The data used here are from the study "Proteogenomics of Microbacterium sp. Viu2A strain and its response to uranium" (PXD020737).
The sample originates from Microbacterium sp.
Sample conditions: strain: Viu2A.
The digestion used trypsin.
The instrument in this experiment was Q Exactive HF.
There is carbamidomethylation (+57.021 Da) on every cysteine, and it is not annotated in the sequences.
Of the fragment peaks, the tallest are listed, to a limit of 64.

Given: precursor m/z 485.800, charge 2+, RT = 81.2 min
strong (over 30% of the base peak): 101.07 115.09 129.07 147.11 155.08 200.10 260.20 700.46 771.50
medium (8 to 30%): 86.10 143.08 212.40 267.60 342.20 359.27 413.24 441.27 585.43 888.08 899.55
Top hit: AGAADLLVIK
Certainty: 99%
Mods: none | Chemical formula: C44H79N11O13 | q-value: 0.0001
What each peak is:
86.10 → imm L/I
101.07 → a2
115.09 → int. AA-CO
129.07 → b2
143.08 → int. AA
147.11 → y1
200.10 → b3
260.20 → y2
342.20 → int. DLL
359.27 → y3
413.24 → int. ADLL
441.27 → y9-H2O^2+
585.43 → y5
700.46 → y6
771.50 → y7
899.55 → y9